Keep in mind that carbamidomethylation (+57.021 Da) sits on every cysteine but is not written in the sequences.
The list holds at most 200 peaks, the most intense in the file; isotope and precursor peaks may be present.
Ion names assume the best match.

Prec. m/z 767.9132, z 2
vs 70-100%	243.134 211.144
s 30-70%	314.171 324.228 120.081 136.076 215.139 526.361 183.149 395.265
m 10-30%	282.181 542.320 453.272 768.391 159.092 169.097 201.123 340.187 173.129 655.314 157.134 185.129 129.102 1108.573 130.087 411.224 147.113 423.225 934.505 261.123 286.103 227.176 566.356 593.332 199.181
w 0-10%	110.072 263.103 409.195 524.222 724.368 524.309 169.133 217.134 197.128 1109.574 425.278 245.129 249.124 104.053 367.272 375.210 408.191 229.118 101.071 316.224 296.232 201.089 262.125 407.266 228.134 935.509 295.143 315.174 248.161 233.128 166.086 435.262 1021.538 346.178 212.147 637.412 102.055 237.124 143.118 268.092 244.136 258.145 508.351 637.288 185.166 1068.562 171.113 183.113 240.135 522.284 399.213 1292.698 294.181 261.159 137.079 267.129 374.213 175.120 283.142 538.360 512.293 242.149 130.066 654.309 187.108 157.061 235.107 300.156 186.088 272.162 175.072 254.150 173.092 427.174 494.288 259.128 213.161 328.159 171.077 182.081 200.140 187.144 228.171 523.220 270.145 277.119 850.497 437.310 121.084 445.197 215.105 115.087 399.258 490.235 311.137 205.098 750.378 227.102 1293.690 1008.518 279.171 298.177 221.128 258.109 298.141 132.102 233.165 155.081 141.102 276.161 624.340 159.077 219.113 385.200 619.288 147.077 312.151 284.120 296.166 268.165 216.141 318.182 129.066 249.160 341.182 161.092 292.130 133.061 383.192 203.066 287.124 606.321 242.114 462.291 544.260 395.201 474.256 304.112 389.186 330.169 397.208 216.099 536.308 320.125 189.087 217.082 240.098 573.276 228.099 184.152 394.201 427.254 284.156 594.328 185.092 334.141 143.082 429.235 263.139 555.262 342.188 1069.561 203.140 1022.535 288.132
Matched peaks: 147.113 y1 +K | 423.225 y3 +FE | 536.308 y4 +I | 593.332 y5 +G | 724.368 y6 +M | 934.505 y8 +PL | 1021.538 y9 +S | 1108.573 y10 +S | 1292.698 y12 +AI | 243.134 b2 +IE | 314.171 b3 +A | 427.254 b4 +I | 129.102 y1-H2O | 130.087 y1-NH3 | 258.145 y2-H2O | 259.128 y2-NH3 | 215.139 a2 | 399.258 a4 | 254.150 AIS-H2O internal | 272.162 AIS internal | 298.177 SPL internal | 318.182 GIF internal | 342.188 PLM internal | 512.293 PLMGI internal | 102.055 imm E | 104.053 imm M | 120.081 imm F | 121.084 imm F M+1 | 216.141 a2 M+1 | 244.136 b2 M+1 | 315.174 b3 M+1 | 935.509 y8 M+1 | 1022.535 y9 M+1 | 1109.574 y10 M+1
Interpretation: IEAISSPLMGIFEK
Match confidence: almost certain, 99%
Alternatives: -
Mods: none; Explained intensity: 26%; Bond coverage: 10 of 13; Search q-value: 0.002; Species: Saccharomyces cerevisiae; Observed mass: 1533.812 Da; Cleavage: one end was not made by the enzyme; Stretches of unproven order: I1-E2, P7-L8, F12-E13

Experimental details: Taxonomy: Saccharomyces cerevisiae. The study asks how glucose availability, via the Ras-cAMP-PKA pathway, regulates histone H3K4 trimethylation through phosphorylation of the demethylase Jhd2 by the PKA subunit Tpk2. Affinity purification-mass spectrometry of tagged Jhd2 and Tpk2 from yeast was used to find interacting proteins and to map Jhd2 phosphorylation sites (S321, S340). The proteins had been digested by trypsin. Acquisition details: instrument Q Exactive HF, fragmentation HCD.